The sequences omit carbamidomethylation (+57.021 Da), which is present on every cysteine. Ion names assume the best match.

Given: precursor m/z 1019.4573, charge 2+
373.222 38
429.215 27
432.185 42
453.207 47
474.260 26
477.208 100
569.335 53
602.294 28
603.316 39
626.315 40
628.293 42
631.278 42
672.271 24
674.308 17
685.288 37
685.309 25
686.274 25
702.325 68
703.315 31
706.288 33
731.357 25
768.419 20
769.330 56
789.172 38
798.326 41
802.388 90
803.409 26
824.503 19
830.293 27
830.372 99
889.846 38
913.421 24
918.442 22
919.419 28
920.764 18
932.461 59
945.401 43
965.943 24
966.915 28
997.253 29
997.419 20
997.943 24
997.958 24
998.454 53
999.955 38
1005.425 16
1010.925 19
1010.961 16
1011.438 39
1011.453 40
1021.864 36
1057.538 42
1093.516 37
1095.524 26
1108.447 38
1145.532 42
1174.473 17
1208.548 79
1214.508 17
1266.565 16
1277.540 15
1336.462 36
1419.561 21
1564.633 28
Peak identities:
830.372 b7
802.388 y7
1208.548 y10
702.325 b6
945.401 b8
631.278 b5
1108.447 b9
685.288 b6-17
1093.516 y9
1564.633 b13
474.260 y4
731.357 y6
913.421 y8-17
918.442 y15(2+)
1419.561 b12-17
1010.961 precursor-17(2+)
ID: AMQEK[Carbamyl]AQDYQAEQDALR (40%)
Measured neutral mass: 2036.900 Da

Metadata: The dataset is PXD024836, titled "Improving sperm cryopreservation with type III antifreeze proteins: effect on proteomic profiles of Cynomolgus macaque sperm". Sample details: organism: Macaca fascicularis; material: sperm. Digested with trypsin. The data come from timsTOF Pro.